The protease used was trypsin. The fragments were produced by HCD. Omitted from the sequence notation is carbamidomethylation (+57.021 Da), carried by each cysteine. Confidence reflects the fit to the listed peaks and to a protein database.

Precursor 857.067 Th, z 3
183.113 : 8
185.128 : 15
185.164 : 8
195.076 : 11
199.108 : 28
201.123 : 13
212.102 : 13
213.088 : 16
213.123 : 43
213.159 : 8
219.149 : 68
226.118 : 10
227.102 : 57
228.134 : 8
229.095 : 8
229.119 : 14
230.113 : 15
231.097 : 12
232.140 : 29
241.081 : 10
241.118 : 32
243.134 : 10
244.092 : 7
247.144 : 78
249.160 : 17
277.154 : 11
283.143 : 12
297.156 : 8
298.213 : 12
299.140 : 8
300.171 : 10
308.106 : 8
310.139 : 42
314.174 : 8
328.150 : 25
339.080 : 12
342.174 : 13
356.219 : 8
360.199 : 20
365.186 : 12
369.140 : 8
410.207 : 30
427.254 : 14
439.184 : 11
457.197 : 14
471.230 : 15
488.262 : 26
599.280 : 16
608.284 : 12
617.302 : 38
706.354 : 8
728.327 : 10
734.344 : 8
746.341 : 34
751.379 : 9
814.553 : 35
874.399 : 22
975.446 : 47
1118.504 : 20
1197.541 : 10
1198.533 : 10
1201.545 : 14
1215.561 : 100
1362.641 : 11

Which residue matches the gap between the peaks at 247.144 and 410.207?
For a gap of 163.063, the match is tyrosine (Y), with residue mass 163.063.

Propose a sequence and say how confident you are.
VFYLGGNPETEFPE[+14.0157]TQEEQQGR (good, 90%)

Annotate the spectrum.
internal PE-CO = 199.108, internal NP = 212.102, internal ET-H2O = 213.088, internal PE[+14.0157]-CO = 213.123, a2 = 219.149, internal PE = 227.102, internal LGG = 228.134, internal GGN = 229.095, internal TQ = 230.113, internal ET = 231.097, y2 = 232.140, internal PE[+14.0157] = 241.118, b2 = 247.144, internal YL-CO = 249.160, internal YL = 277.154, internal PET-H2O = 310.139, internal PET = 328.150, y3 = 360.199, b3 = 410.207, internal PETE = 457.197, y4-NH3 = 471.230, y4 = 488.262, y5-H2O = 599.280, y10²⁺ = 608.284, y5 = 617.302, y6-H2O = 728.327, b7-NH3 = 734.344, y6 = 746.341, b7 = 751.379, y7 = 874.399, y8 = 975.446, y9 = 1118.504, y10-H2O = 1197.541, y10-NH3 = 1198.533, y10 = 1215.561, y11 = 1362.641

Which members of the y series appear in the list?
y2, y3, y4, y5, y6, y7, y8, y9, y10 and y11.